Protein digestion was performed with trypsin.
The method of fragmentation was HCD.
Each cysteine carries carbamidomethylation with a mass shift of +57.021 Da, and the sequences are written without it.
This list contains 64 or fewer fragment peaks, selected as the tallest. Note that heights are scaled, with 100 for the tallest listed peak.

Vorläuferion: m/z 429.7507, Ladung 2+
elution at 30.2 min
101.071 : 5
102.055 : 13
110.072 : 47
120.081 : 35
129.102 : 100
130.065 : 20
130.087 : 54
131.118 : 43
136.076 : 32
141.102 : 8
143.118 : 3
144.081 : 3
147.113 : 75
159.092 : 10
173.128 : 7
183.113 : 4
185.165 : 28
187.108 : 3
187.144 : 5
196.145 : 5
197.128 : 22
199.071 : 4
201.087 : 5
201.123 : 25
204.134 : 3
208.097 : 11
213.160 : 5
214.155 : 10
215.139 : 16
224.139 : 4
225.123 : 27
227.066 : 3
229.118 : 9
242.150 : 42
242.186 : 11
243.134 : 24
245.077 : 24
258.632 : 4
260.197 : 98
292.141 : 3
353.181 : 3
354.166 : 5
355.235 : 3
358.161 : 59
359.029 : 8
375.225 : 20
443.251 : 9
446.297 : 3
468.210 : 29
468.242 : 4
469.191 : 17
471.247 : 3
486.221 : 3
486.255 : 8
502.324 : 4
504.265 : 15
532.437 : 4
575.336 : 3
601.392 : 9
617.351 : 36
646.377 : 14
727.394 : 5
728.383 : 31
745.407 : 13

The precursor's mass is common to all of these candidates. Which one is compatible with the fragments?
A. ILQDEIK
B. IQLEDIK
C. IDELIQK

(B)

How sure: 0.95
Not ruled out: LQIEDLK 0.05
What each peak is, assuming the first: 101.071 imm. Q | 102.055 imm. E | 129.102 y1-H2O | 130.087 y1-NH3 | 147.113 y1 | 214.155 a2 | 224.139 b2-H2O | 225.123 b2-NH3 | 242.150 b2 | 242.186 y2-H2O | 260.197 y2 | 355.235 b3 | 358.161 int(LED) | 375.225 y3 | 471.247 int(LEDI) | 486.221 int(QLED) | 486.255 y4-H2O | 504.265 y4 | 617.351 y5 | 727.394 y6-H2O | 728.383 y6-NH3 | 745.407 y6